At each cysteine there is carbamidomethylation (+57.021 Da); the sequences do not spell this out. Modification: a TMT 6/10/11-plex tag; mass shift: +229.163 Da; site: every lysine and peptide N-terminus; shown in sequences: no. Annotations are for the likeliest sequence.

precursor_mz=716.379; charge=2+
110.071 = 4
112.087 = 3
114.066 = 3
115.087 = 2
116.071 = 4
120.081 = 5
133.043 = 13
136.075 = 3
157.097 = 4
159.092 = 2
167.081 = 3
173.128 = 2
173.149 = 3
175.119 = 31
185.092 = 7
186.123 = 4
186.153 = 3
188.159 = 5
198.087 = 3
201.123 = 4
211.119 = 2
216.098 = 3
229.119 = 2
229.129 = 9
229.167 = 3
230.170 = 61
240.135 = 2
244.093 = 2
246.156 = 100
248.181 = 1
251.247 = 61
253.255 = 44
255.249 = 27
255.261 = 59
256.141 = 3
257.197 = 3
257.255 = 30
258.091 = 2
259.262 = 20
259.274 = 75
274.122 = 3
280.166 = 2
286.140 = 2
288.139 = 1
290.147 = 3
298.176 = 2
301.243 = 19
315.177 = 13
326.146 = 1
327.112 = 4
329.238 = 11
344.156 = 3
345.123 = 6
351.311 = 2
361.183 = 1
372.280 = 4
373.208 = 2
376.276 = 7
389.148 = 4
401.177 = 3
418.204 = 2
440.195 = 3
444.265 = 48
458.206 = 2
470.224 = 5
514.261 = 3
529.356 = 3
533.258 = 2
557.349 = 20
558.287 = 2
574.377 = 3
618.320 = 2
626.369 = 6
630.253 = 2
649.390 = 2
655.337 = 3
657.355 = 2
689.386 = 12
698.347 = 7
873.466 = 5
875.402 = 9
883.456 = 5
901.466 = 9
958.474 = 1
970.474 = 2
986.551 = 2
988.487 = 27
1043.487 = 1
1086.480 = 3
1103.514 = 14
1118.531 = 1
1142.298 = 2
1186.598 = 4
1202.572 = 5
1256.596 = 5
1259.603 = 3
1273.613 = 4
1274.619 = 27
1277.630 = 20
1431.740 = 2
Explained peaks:
175.119  y1
246.156  y2
361.183  y3
418.204  y4
618.320  y6
875.402  y8
988.487  y9
1103.514  y10
329.238  b1
444.265  b2
557.349  b3
901.466  b6
1186.598  b9
229.129  y2-17
344.156  y3-17
401.177  y4-17
514.261  y5-17
698.347  y7-17
970.474  y9-18
1086.480  y10-17
883.456  b6-18
301.243  a1
529.356  a3
873.466  a6
1431.740  precursor
244.093  GDA internal
280.166  PSI-18 internal
286.140  IGD internal
298.176  PSI internal
327.112  CPS-18 internal
345.123  CPS internal
389.148  DIC internal
458.206  ICPS internal
470.224  PSIGD internal
112.087  immonium R-17
133.043  immonium C(cam)
230.170  whole tag
Candidate peptides:
#1 VDICPSIGDAR - secure
Intensity explained: 45%
Cleavages seen: 9 of 10
Protein: Calponin-homology (CH) domain-containing protein (MGAL_10B092334B, A0A8B6CEG0)
Taxon: Mytilus galloprovincialis
Observed mass: 1430.743 Da

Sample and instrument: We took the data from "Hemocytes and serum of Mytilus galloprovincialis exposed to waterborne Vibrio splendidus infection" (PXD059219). Sample: Mytilus galloprovincialis. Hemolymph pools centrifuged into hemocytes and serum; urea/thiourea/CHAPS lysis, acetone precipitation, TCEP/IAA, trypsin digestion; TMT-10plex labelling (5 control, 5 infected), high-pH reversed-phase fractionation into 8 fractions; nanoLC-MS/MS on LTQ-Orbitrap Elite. Recorded for this sample: run type: fraction series; material: hemocytes; tmt mix: 5 control and 5 Vibrio splendidus infected pools; fraction: high pH fraction 4. Protein cleavage by trypsin. The instrument in this experiment was LTQ Orbitrap Elite.